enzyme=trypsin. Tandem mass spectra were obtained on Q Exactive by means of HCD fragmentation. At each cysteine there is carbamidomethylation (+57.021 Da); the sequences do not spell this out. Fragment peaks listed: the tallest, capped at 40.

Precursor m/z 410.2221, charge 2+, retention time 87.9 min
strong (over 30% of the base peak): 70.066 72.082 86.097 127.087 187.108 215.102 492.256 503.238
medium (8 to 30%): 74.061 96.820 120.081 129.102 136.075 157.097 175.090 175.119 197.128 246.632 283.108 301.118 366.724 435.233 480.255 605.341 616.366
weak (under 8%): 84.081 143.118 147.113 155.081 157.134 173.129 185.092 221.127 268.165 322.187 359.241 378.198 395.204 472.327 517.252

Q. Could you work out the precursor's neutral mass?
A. Taking the proton mass 1.00728 off the m/z and then multiplying by 2 gives 818.430 Da.

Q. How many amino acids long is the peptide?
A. 7 residues.

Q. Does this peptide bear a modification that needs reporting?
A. Nope.

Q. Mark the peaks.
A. immonium P 70.066 | immonium V 72.082 | immonium L/I 86.097 | internal PG-CO 127.087 | immonium Y 136.075 | internal PG 155.081 | y1 175.119 | a2 187.108 | b2 215.102 | y4++ 246.632 | internal LPG 268.165 | y3 395.204 | y4 492.256 | y5 605.341

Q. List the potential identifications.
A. DVLPGYR
Confidence in the match: fairly confident, 95%
Could also be: none

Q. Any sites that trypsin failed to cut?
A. Missed sites: 0.

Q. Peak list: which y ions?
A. y1, y3, y4 and y5.

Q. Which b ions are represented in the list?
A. b2.

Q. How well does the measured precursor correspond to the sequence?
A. theoretical_mz=410.2216; error=+1.2 ppm.